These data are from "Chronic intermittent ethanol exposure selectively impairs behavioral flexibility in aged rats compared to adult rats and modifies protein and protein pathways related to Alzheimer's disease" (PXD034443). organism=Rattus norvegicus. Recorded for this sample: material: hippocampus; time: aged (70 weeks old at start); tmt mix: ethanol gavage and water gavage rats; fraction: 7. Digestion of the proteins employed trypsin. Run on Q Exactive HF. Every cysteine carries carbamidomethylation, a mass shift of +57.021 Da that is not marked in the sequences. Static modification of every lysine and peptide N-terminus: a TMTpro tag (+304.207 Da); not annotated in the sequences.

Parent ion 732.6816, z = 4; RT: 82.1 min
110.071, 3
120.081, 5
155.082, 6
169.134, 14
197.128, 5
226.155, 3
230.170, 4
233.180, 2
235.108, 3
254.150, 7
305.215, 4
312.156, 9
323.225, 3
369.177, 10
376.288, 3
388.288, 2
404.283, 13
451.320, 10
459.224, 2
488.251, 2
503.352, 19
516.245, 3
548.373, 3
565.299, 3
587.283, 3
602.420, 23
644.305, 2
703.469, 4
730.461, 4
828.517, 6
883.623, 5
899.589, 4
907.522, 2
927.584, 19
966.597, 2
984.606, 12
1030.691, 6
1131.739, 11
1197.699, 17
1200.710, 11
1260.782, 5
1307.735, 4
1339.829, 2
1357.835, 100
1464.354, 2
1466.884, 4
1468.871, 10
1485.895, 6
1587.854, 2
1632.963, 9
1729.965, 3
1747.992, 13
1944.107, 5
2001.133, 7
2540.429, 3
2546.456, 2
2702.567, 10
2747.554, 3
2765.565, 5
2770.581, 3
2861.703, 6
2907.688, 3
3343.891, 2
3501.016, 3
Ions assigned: 120.081 imm(F), 155.082 int GP, 169.134 int PV-CO, 197.128 int PV, 254.150 int PVG, 305.215 tag ion, 312.156 int PVD, 369.177 int GPVD, 376.288 a1, 404.283 b1, 451.320 y1, 459.224 int PVDF, 503.352 b2, 565.299 int PVGPVD, 587.283 int PVDFQ, 602.420 b3, 828.517 b5, 883.623 y2, 899.589 a6, 907.522 int PETFK, 927.584 b6, 966.597 b7-H2O, 984.606 b7, 1030.691 y3, 1131.739 y4, 1260.782 y5, 1339.829 y6-H2O, 1357.835 y6, 1464.354 parent++, 1468.871 y7-NH3, 1485.895 y7, 1632.963 y8, 1729.965 y9-H2O, 1747.992 y9, 1944.107 y11, 2001.133 y12
Sequence: VVVEPVGPVDFQPETFKK
Chance of being right: 99%
Modified residues: only the fixed ones
Molecular formula: C119[13C]21H222N24[15N]6O36
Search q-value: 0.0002
From protein: Large ribosomal subunit protein mL37 (Mrpl37, Q6AXT0)
Residues: 396-413
Taxon: Rattus norvegicus